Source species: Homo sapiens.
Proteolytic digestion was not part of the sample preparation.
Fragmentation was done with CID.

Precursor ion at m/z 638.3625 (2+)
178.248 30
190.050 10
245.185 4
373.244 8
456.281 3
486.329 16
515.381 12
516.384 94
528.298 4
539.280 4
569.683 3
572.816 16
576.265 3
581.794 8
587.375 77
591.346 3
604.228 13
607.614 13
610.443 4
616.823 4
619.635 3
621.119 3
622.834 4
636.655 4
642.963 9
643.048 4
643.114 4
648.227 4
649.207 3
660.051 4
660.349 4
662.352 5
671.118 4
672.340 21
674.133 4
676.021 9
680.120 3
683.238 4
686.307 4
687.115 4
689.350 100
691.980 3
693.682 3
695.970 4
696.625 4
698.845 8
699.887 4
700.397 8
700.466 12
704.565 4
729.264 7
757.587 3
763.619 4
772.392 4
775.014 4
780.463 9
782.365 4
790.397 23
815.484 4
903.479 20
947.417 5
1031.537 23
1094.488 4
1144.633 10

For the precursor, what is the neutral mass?
The calculation (m/z − 1.00728) × 2 returns 1274.710 Da.

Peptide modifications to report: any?
The answer is no.

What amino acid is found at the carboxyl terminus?
Leucine or isoleucine, written L/I.

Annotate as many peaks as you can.
245.185 is y2 +LL; 373.244 is y3 +Q; 486.329 is y4 +L; 587.375 is y5 +T; 700.466 is y6 +L; 815.484 is y7 +D; 576.265 is b5; 689.350 is b6 +L; 790.397 is b7 +T; 903.479 is b8 +L; 1031.537 is b9 +Q; 1144.633 is b10 +L; 772.392 is b7-H2O; 456.281 is int(LTLQ)

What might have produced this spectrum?
- VYPTDLTLQLL, confident

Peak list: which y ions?
y2, y3, y4, y5, y6 and y7.